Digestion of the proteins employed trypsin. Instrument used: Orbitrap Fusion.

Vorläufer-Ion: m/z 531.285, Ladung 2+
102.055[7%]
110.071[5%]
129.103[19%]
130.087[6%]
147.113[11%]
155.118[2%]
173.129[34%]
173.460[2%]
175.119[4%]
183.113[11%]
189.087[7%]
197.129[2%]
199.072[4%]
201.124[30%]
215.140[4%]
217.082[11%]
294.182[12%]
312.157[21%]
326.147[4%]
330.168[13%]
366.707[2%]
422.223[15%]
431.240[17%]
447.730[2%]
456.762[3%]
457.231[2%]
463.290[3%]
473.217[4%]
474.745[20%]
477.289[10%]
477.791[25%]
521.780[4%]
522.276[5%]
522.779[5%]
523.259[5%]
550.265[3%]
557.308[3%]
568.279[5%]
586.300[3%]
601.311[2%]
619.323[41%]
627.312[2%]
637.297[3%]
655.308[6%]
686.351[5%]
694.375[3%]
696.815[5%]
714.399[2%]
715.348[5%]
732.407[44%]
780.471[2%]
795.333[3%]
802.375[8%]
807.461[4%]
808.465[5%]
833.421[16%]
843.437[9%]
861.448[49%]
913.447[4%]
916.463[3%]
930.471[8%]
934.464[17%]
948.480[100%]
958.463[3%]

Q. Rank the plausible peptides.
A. ISELSTHFK
How sure: firm, 99%
Other possibilities: none close

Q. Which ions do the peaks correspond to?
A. 102.055 (immonium E), 110.071 (immonium H), 129.103 (y1-H2O), 130.087 (y1-NH3), 147.113 (y1), 173.129 (a2), 183.113 (b2-H2O), 189.087 (internal ST), 199.072 (internal SE-H2O), 201.124 (b2), 217.082 (internal SE), 294.182 (y2), 312.157 (b3-H2O), 326.147 (internal STH), 330.168 (b3), 366.707 (y6(2+)), 422.223 (y7-H2O(2+)), 431.240 (y3), 473.217 (internal STHF), 474.745 (y8(2+)), 522.276 (parent-H2O(2+)), 522.779 (parent-NH3(2+)), 601.311 (y5-H2O), 619.323 (y5), 714.399 (y6-H2O), 732.407 (y6), 843.437 (y7-H2O), 861.448 (y7), 930.471 (y8-H2O), 948.480 (y8)